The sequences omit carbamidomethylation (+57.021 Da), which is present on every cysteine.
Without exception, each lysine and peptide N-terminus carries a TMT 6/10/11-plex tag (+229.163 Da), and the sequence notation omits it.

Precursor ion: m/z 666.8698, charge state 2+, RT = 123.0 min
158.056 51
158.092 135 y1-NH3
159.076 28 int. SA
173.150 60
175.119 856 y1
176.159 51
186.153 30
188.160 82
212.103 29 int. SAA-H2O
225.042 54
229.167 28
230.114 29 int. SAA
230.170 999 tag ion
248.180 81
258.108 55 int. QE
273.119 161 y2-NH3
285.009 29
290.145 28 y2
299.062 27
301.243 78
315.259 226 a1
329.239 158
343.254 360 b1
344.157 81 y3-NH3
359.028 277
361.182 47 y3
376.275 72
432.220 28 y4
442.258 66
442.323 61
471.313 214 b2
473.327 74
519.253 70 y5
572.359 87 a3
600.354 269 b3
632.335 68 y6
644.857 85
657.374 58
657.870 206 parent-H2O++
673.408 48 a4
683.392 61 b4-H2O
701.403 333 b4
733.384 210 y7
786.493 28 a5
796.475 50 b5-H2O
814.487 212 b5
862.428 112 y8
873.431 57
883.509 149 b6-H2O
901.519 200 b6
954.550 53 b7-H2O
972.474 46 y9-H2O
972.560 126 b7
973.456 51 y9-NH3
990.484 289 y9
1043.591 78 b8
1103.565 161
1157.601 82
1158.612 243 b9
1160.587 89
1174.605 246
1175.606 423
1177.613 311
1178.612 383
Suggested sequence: LQETLSAADR - 0.99
Monoisotopic mass: 1331.7248 Da | Backbone bonds with an ion: 9 of 9 | Protein: DNA-dependent protein kinase catalytic subunit (PRKDC, P78527) | Taxon: Homo sapiens

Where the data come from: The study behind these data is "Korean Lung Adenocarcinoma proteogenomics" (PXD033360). The sample under study is from Homo sapiens. Sample conditions: material: lung tissue; clinical group: never-smoker lung adenocarcinoma without EGFR or ALK alteration; extract: tryptic peptides, high-pH reversed-phase fraction, global proteome; fraction: 10. The digesting enzyme was trypsin. Instrument used: Q Exactive. Fragmentation used: HCD.